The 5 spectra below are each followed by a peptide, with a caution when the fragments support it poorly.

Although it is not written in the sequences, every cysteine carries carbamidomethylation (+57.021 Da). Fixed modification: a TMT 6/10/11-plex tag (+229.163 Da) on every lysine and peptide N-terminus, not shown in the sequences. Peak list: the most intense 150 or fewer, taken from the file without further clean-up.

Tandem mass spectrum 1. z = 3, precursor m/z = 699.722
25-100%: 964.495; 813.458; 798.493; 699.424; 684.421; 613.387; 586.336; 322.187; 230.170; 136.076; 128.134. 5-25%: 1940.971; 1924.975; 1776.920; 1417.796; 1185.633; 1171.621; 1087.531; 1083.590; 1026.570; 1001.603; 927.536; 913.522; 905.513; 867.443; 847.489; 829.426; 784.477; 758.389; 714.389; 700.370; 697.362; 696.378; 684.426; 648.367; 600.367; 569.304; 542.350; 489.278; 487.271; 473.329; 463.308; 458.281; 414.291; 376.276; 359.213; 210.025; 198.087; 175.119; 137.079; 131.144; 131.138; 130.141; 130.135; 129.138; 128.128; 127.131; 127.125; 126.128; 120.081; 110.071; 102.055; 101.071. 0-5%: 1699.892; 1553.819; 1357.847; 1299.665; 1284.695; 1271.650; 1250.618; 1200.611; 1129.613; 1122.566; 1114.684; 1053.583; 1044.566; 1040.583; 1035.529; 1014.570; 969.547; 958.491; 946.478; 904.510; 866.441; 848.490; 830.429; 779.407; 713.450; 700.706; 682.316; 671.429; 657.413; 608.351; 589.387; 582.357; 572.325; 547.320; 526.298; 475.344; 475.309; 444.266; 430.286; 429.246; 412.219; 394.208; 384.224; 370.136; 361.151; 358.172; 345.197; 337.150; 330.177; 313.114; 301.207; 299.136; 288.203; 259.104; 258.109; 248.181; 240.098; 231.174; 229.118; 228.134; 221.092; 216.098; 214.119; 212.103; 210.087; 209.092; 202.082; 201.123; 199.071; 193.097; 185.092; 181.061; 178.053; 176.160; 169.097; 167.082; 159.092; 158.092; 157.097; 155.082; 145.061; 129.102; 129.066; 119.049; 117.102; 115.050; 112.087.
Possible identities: {"VDAGEGAQ(deam)ELALLHSK": "medium"}
Fragment ions: 376.276 = y(1), 463.308 = y(2), 600.367 = y(3), 713.450 = y(4), 444.266 = b(2), 572.325 = b(4), 758.389 = b(6), 829.426 = b(7), 582.357 = y(3)-18, 102.055 = imm. E, 110.071 = imm. H, 230.170 = tag ion, 126.128 = tag reporter, 127.125 = tag reporter, 127.131 = tag reporter, 128.128 = tag reporter, 128.134 = tag reporter, 129.138 = tag reporter, 130.135 = tag reporter, 130.141 = tag reporter, 131.138 = tag reporter, 131.144 = tag reporter, 231.174 = tag ion 13C, 830.429 = b(7) 13C

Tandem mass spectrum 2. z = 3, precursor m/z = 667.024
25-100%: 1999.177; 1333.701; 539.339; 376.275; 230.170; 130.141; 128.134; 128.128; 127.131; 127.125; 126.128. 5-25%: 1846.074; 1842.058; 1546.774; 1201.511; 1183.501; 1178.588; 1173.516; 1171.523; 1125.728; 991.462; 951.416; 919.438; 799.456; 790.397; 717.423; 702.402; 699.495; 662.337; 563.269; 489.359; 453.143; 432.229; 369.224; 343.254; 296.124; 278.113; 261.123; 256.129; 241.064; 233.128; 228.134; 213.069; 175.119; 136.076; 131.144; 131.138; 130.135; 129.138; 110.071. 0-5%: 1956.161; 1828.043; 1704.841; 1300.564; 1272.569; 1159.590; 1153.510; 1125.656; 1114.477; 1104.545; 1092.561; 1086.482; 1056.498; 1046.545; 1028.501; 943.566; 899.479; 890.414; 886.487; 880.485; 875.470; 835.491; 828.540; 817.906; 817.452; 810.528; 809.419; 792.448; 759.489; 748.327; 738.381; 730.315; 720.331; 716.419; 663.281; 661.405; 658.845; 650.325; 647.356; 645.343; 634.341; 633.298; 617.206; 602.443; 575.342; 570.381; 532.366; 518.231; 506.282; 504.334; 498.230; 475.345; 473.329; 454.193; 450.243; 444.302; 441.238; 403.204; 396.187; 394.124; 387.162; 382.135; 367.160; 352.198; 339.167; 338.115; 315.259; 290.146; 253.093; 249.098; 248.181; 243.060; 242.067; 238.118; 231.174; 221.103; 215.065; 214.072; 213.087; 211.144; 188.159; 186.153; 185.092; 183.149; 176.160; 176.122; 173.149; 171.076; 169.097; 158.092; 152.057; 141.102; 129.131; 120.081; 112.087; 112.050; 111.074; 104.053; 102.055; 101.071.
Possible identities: {"SDMVQEHDEPILK": "high"}
Fragment ions: 376.275 = y(1), 489.359 = y(2), 602.443 = y(3), 699.495 = y(4), 828.540 = y(5), 943.566 = y(6), 432.229 = b(2), 563.269 = b(3), 662.337 = b(4), 790.397 = b(5), 919.438 = b(6), 1056.498 = b(7), 1171.523 = b(8), 1300.564 = b(9), 810.528 = y(5)-18, 1153.510 = b(8)-18, 634.341 = a(4), 1028.501 = a(7), 1272.569 = a(9), 101.071 = imm. Q, 102.055 = imm. E, 104.053 = imm. M, 110.071 = imm. H, 230.170 = tag ion, 126.128 = tag reporter, 127.125 = tag reporter, 127.131 = tag reporter, 128.128 = tag reporter, 128.134 = tag reporter, 129.131 = tag reporter, 129.138 = tag reporter, 130.135 = tag reporter, 130.141 = tag reporter, 131.138 = tag reporter, 131.144 = tag reporter, 111.074 = imm. H 13C, 231.174 = tag ion 13C

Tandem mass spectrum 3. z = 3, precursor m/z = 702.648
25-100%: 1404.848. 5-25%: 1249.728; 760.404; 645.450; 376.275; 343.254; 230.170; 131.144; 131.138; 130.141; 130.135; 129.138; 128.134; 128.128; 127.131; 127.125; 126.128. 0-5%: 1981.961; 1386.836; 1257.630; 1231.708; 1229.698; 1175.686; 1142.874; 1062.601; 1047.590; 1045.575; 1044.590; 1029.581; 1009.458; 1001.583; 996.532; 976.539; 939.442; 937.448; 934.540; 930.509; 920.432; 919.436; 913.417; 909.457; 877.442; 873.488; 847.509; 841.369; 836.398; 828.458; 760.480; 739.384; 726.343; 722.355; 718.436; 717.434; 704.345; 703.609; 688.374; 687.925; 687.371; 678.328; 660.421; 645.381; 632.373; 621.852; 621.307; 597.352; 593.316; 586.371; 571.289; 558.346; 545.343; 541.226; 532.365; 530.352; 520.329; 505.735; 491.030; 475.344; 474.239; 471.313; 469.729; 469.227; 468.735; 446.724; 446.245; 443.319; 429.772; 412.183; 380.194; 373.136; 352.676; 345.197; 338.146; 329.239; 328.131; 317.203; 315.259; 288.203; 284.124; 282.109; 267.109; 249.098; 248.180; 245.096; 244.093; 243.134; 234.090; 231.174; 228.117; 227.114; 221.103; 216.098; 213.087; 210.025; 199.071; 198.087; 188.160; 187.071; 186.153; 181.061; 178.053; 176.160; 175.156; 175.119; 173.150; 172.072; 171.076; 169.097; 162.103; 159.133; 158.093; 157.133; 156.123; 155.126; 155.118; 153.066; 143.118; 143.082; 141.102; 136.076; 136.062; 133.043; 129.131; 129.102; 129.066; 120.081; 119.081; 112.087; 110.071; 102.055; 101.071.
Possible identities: {"DEFTNTCPADQEIEHA": "fairly high"}
Fragment ions: 227.114 = y(2), 726.343 = y(6), 841.369 = y(7), 1009.458 = y(9), 345.197 = b(1), 474.239 = b(2), 621.307 = b(3), 722.355 = b(4), 836.398 = b(5), 937.448 = b(6), 338.146 = y(3)-18, 412.183 = y(7)-18^2, 704.345 = b(4)-18, 919.436 = b(6)-18, 317.203 = a(1), 446.245 = a(2), 593.316 = a(3), 909.457 = a(6), 101.071 = imm. Q, 102.055 = imm. E, 110.071 = imm. H, 120.081 = imm. F, 133.043 = imm. C(cam), 230.170 = tag ion, 126.128 = tag reporter, 127.125 = tag reporter, 127.131 = tag reporter, 128.128 = tag reporter, 128.134 = tag reporter, 129.131 = tag reporter, 129.138 = tag reporter, 130.135 = tag reporter, 130.141 = tag reporter, 131.138 = tag reporter, 131.144 = tag reporter, 228.117 = y(2) 13C, 231.174 = tag ion 13C, 920.432 = b(6)-18 13C

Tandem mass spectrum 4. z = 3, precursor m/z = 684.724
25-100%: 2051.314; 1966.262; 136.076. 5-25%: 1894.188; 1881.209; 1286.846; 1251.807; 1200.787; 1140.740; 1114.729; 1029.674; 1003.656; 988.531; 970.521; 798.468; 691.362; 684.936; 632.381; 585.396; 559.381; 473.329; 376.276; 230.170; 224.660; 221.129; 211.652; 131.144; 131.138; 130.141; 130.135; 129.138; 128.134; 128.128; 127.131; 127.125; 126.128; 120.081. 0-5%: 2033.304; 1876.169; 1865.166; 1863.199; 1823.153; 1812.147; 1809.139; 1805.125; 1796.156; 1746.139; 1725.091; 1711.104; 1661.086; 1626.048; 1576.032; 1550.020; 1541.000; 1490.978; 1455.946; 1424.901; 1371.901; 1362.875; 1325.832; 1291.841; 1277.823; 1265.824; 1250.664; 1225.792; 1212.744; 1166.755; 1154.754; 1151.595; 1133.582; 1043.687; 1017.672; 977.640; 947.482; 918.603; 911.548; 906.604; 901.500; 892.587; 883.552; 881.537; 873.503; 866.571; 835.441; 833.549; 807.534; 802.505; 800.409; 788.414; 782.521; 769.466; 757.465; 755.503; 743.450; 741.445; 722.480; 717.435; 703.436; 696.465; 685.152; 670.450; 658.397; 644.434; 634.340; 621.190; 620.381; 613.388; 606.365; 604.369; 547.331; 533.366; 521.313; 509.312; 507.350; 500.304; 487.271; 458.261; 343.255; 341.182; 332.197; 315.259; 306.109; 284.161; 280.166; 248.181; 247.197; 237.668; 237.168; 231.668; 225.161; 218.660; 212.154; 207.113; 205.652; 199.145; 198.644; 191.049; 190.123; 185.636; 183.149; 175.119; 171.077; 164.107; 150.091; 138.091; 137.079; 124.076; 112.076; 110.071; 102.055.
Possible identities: {"QEFGPISYVVVMPK": "high"}
Fragment ions: 376.276 = y(1), 473.329 = y(2), 237.168 = y(2)^2, 604.369 = y(3), 703.436 = y(4), 802.505 = y(5), 487.271 = b(2), 634.340 = b(3), 691.362 = b(4), 788.414 = b(5), 901.500 = b(6), 988.531 = b(7), 1151.595 = b(8), 1250.664 = b(9), 970.521 = b(7)-18, 1133.582 = b(8)-18, 873.503 = a(6), 102.055 = imm. E, 120.081 = imm. F, 136.076 = imm. Y, 230.170 = tag ion, 126.128 = tag reporter, 127.125 = tag reporter, 127.131 = tag reporter, 128.128 = tag reporter, 128.134 = tag reporter, 129.138 = tag reporter, 130.135 = tag reporter, 130.141 = tag reporter, 131.138 = tag reporter, 131.144 = tag reporter, 137.079 = imm. Y 13C

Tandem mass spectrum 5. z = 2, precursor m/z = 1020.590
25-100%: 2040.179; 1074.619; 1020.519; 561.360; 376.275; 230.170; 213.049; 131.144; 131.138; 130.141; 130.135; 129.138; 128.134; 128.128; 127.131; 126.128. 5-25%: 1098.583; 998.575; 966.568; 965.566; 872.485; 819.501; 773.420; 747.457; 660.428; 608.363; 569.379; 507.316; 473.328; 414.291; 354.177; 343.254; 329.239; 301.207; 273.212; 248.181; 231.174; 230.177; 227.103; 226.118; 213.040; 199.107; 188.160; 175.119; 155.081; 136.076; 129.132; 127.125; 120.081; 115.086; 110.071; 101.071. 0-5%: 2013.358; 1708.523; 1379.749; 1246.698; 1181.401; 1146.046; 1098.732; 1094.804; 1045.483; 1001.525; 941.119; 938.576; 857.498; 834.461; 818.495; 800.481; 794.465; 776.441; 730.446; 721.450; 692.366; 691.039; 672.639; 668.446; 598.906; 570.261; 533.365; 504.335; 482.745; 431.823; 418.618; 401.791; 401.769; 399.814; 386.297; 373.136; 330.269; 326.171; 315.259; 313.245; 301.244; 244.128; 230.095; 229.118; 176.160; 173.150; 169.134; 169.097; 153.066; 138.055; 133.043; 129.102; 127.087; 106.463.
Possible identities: {"ALFVSAFPQQLTMK selected as M+1": "high"}
Fragment ions: 376.275 = y(1), 507.316 = y(2), 608.363 = y(3), 721.450 = y(4), 1074.619 = y(7), 1379.749 = y(10), 301.207 = b(1), 414.291 = b(2), 561.360 = b(3), 660.428 = b(4), 747.457 = b(5), 818.495 = b(6), 965.566 = b(7), 800.481 = b(6)-18, 273.212 = a(1), 386.297 = a(2), 533.365 = a(3), 354.177 = internal-PQQ, 101.071 = imm. Q, 120.081 = imm. F, 230.170 = tag ion, 126.128 = tag reporter, 127.125 = tag reporter, 127.131 = tag reporter, 128.128 = tag reporter, 128.134 = tag reporter, 129.132 = tag reporter, 129.138 = tag reporter, 130.135 = tag reporter, 130.141 = tag reporter, 131.138 = tag reporter, 131.144 = tag reporter, 231.174 = tag ion 13C, 819.501 = b(6) 13C, 966.568 = b(7) 13C

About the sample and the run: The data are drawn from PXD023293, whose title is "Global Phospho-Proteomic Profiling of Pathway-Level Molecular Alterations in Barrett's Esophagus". The biological material was derived from Homo sapiens. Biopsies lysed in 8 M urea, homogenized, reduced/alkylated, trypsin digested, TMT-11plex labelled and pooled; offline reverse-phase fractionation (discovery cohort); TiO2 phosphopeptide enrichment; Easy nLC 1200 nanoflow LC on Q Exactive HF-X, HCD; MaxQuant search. The protease used was trypsin. MS instrument: Q Exactive HF-X. Processing: isotope clusters collapsed and converted to charge 1; other peaks left as measured.